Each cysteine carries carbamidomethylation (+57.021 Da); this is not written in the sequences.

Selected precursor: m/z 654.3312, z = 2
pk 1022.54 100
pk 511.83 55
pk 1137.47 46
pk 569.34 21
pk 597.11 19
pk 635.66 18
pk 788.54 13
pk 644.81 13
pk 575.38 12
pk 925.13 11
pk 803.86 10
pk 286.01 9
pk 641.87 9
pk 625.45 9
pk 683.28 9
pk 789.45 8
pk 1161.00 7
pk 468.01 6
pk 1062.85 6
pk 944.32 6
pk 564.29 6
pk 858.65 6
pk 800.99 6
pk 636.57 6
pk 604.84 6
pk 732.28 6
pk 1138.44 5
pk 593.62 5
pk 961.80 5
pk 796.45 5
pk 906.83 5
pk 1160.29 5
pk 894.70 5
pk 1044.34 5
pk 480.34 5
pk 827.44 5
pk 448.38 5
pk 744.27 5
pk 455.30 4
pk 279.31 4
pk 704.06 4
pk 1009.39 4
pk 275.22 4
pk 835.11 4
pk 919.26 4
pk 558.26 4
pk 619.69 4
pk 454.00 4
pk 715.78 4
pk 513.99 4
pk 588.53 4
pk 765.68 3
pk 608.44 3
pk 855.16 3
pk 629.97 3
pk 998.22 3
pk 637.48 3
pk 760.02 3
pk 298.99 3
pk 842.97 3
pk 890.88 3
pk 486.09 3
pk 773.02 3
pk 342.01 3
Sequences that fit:
1. VADPEIYELMK | confident, 99%
Chemical formula: C59H94N12O19S
Monoisotopic mass: 1306.6479 Da
Mass error: -0.0 ppm
Matched intensity: 51%
Source protein: Serine hydroxymethyltransferase (glyA, A0A5D0WWH9)
Location: 8-18
Observed mass: 1306.648 Da
Residues whose order the peaks leave open: V1-A2, E8-K11
Fragment ions:
m/z 683.28: y5
m/z 796.45: y6
m/z 925.13: y7
m/z 1022.54: y8
m/z 511.83: y8++
m/z 1137.47: y9
m/z 569.34: y9++
m/z 286.01: b3
m/z 625.45: b6
m/z 788.54: b7
m/z 789.45: b7 13C
m/z 1138.44: y9 13C

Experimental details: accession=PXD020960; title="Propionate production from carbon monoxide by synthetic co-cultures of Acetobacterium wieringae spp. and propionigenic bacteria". Organisms in this study: Acetobacterium wieringae and Anaerotignum neopropionicum DSM 3847. Sample conditions: strain: Acetobacterium wieringae strain JM + Anaerotignum neopropionicum DSM 3847; material: cell pellet; treatment: carbon monoxide with 20 mM acetate; medium: basal medium with 1 mM formate, 0.1 g/L yeast extract, 20 mM acetate, CO/N2/CO2 (50:30:20) headspace; time: day 4; extract: SDS lysate, in-gel trypsin digest; fraction: gel slice 1. Proteolysis was carried out with trypsin. Instrument: LTQ Orbitrap; fragmentation: CID. Fragment m/z values are accurate only to about 0.5.